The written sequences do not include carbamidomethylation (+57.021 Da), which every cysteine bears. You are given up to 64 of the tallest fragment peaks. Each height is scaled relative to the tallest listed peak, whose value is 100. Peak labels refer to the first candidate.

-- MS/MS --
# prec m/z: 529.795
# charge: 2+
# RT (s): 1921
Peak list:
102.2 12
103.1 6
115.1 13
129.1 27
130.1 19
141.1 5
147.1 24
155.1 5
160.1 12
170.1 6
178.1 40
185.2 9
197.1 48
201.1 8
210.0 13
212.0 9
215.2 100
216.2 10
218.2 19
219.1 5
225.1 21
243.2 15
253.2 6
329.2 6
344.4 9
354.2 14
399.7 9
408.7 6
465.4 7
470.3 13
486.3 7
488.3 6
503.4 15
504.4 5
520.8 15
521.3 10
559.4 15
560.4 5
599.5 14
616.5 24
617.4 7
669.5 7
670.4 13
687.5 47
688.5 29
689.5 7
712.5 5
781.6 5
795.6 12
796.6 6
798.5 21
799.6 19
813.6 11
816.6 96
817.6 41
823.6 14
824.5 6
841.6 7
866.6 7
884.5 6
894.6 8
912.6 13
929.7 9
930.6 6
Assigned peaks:
  102.2 a1
  129.1 y1-H2O
  147.1 y1
  201.1 y2-NH3
  215.2 a2
  218.2 y2
  225.1 b2-H2O
  243.2 b2
  329.2 y3-H2O
  344.4 y6^2 or a3
  354.2 b3-H2O
  465.4 y8^2
  486.3 y4-NH3
  503.4 y4
  504.4 y4+i
  520.8 p-H2O^2
  599.5 y5-NH3
  616.5 y5
  617.4 y5+i
  669.5 y6-H2O
  670.4 y6-NH3
  687.5 y6
  712.5 b6
  798.5 y7-H2O
  816.6 y7
  817.6 y7+i
  823.6 b7-H2O
  841.6 b7
  884.5 a8
  894.6 b8-H2O
  912.6 b8
  929.7 y8
  930.6 y8+i
Possible identities:
1. ELEALREAK - 0.99
Molecular formula: C45H79N13O16; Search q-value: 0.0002; Observed mass: 1057.575 Da; Stretches of unproven order: none

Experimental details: Proteins were digested with trypsin. Spectra were acquired by HCD fragmentation. Fragments were measured at unit resolution, so match them within 0.5 m/z.